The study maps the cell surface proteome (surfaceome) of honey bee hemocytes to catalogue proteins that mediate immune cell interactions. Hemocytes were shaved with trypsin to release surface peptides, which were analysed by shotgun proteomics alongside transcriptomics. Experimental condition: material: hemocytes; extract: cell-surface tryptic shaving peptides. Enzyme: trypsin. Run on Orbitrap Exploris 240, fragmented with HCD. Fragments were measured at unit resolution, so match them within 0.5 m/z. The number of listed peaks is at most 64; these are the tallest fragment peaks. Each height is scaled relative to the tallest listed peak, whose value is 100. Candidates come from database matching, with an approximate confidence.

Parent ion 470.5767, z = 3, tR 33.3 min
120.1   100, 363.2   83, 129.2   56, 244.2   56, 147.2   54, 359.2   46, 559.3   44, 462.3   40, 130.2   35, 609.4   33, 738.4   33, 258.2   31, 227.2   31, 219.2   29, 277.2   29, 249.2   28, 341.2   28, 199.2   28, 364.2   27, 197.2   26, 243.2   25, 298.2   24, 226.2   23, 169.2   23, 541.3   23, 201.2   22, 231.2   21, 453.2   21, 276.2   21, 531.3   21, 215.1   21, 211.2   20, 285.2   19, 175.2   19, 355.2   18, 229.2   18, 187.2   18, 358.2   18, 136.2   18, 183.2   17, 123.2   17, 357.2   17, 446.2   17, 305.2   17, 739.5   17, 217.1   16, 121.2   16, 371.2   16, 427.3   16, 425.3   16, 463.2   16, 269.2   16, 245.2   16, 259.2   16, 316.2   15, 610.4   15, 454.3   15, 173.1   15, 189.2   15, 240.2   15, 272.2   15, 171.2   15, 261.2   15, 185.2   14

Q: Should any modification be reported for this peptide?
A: No modifications to list.

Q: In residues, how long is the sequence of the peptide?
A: 12 residues.

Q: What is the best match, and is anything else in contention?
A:
- DKDSLIEFVSEK (99%)

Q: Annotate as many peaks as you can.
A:
m/z 120.1: immonium F
m/z 129.2: y1-18
m/z 147.2: y1
m/z 226.2: b2-18
m/z 227.2: b2-17
m/z 244.2: b2
m/z 258.2: y2-18
m/z 276.2: y2
m/z 341.2: b3-18
m/z 359.2: b3
m/z 363.2: y3
m/z 364.2: y3 iso1
m/z 446.2: b4
m/z 462.3: y4
m/z 463.2: y4 iso1
m/z 531.3: a5
m/z 541.3: b5-18
m/z 559.3: b5
m/z 609.4: y5
m/z 610.4: y5 iso1
m/z 738.4: y6
m/z 739.5: y6 iso1

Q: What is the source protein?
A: Thioredoxin-related transmembrane protein 1 (LOC414042, A0A7M7KZW4), residues 123 to 134.

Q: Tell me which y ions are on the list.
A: y1, y2, y3, y4, y5 and y6.

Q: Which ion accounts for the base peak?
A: The ion immonium F accounts for m/z 120.1: the immonium ion of phenylalanine.

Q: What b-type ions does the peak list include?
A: b2, b3, b4 and b5.